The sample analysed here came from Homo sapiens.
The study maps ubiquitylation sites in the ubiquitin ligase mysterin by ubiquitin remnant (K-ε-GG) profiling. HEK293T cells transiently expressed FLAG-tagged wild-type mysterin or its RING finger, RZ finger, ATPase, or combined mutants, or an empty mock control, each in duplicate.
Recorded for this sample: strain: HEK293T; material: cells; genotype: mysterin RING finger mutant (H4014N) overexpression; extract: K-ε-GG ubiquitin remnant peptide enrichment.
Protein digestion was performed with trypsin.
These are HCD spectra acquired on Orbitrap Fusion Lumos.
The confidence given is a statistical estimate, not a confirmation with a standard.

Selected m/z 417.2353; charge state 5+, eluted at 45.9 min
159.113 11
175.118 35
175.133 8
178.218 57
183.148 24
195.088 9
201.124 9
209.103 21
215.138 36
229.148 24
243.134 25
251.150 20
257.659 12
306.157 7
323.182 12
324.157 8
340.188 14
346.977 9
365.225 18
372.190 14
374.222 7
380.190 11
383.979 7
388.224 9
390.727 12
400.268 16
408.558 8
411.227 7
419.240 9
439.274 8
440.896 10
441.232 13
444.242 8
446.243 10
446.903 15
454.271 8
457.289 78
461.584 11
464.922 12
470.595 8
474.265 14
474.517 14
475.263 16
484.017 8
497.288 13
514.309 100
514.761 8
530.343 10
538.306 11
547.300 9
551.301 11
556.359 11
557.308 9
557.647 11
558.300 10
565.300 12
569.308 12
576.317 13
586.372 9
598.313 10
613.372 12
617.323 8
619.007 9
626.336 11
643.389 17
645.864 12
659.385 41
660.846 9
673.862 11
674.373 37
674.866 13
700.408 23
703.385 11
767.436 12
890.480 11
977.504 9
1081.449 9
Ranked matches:
- IELHGKPIEVEHSVPK[GG]R - 0.99
PTMs: a diglycine remnant of ubiquitin on K16 | Elemental formula: C92H152N28O27 | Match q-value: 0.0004 | From protein: Insulin-like growth factor 2 mRNA-binding protein 3 (IGF2BP3, O00425) | Taxon: Homo sapiens | Neutral mass: 2081.140 Da | Order not fixed by the main ion series: I1-E2, H4-P7, I8-E11, P15-K16
Fragment ions: 175.118 [y1], 514.309 [y3], 257.659 [y3++], 613.372 [y4], 700.408 [y5], 419.240 [y6++], 576.317 [y14+++], 243.134 [b2], 388.224 [b7++], 461.584 [b12+++], 497.288 [y3-NH3], 475.263 [b4-H2O], 215.138 [a2], 323.182 [int(HGK)], 340.188 [int(PIE)], 380.190 [int(ELH)]